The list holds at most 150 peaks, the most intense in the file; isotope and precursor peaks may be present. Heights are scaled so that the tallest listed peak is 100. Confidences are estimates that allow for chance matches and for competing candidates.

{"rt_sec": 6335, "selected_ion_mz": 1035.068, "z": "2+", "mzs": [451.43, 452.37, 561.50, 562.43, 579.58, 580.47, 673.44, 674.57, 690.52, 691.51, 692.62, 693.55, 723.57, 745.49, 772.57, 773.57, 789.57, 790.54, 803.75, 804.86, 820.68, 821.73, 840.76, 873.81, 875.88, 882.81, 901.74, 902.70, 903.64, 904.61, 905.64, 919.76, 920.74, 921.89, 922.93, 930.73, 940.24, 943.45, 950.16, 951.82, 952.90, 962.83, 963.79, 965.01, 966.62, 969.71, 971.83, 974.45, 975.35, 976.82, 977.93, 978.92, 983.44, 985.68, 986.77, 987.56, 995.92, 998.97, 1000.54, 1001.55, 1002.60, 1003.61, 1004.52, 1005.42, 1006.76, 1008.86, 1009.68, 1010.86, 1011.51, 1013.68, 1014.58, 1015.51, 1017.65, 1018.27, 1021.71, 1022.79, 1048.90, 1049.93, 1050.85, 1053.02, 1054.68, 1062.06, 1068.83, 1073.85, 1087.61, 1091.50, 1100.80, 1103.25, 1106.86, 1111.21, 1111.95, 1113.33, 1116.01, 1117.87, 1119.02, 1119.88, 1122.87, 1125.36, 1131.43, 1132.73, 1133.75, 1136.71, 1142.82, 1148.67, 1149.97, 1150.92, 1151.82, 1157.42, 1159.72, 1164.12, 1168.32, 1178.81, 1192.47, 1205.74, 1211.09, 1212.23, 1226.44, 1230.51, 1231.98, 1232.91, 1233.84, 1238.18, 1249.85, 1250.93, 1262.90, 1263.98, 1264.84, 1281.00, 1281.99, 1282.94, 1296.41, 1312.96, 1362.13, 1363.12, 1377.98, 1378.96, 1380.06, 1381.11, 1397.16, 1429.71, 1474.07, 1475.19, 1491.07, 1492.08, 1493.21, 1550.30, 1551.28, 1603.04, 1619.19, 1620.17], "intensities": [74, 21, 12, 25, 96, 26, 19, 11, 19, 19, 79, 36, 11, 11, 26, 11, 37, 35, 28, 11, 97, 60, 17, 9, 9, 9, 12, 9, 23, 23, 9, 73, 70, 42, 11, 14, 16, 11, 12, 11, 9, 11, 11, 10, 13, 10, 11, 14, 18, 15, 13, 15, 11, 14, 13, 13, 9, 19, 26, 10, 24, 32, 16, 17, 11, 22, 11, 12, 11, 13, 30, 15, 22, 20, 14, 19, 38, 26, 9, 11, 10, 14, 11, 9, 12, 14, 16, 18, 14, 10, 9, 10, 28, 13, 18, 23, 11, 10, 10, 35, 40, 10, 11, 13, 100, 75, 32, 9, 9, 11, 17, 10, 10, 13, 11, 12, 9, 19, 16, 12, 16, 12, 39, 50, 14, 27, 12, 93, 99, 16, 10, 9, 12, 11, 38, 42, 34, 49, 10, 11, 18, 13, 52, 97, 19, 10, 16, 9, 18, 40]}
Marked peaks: 451.43 (y1 +K[TMTpro]), 579.58 (y2 +Q), 692.62 (y3 +I), 820.68 (y4 +Q), 919.76 (y5 +V), 1048.90 (y6 +E), 1149.97 (y7 +T), 1281.00 (y8 +M), 1380.06 (y9 +V), 1550.30 (y11 +GL), 690.52 (b6), 789.57 (b7 +V), 1021.71 (b9 +MT), 1249.85 (b11 +EV), 1377.98 (b12 +Q), 1491.07 (b13 +I), 1619.19 (b14 +Q), 772.57 (b7-NH3), 903.64 (b8-NH3), 1132.73 (b10-H2O), 452.37 (y1 13C), 580.47 (y2 13C), 693.55 (y3 13C), 773.57 (b7-NH3 13C), 821.73 (y4 13C), 1049.93 (y6 13C), 1150.92 (y7 13C)
Peptide candidates: {"NLYEGLVMTEVQIQK[TMTpro]": "99%"}
Modifications: a TMTpro tag on K15
Intensity explained: 37%
Backbone bonds with an ion: 10 of 14
Organism: Homo sapiens
Stretches of unproven order: N1-E4, G5-L6

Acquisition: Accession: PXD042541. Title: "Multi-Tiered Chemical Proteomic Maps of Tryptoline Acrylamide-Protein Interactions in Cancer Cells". Sample source (organism): Homo sapiens. Recorded for this sample: strain: Ramos; material: cells. Cleaved with trypsin. Fragmented by CID. MS2 resolution: low (0.5 m/z tolerance).